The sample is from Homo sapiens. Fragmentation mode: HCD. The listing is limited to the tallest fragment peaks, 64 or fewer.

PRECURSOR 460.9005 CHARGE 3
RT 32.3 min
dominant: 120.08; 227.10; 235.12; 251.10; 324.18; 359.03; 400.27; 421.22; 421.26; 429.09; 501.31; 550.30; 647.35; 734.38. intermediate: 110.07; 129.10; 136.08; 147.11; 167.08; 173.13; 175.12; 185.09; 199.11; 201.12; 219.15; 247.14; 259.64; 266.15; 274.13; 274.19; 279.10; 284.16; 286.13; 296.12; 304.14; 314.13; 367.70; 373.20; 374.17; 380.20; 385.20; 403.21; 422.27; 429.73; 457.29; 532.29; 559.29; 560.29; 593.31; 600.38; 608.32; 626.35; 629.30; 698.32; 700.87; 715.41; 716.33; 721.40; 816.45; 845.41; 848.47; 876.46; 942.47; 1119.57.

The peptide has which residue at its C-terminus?
R (arginine).

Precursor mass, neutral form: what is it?
It is 1379.680 Da, since (m/z − 1.00728) × 3 gives that value.

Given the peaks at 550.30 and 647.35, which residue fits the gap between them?
Delta = 97.05; match: proline (P) (residue mass 97.05).

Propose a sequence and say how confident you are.
1. HPSVPESPEFVR, 99%

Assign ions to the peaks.
175.12 = y1, 274.19 = y2, 421.26 = y3, 550.30 = y4, 647.35 = y5, 324.18 = y5(2+), 734.38 = y6, 367.70 = y6(2+), 235.12 = b2, 421.22 = b4, 259.64 = b5(2+), 532.29 = y4-18, 845.41 = y7-18, 942.47 = y8-18, 304.14 = b3-18, 403.21 = b4-18, 629.30 = b6-18, 716.33 = b7-18, 167.08 = int PS-18, 185.09 = int PS, 199.11 = int PE-28, 219.15 = int FV-28, 227.10 = int PE, 247.14 = int FV, 266.15 = int PSV-18, 284.16 = int PSV, 296.12 = int PES-18, 314.13 = int PES, 110.07 = H immonium, 120.08 = F immonium

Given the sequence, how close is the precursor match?
The m/z calculates to 460.9017, so the error is -2.7 ppm.

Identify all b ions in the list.
b2, b4 and b5.

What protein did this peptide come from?
StAR-related lipid transfer protein 7, mitochondrial (STARD7, Q9NQZ5), residues 252 to 263.

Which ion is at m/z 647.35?
The signal at m/z 647.35 is annotated y5: the last 5 residues (PEFVR), charge 1+.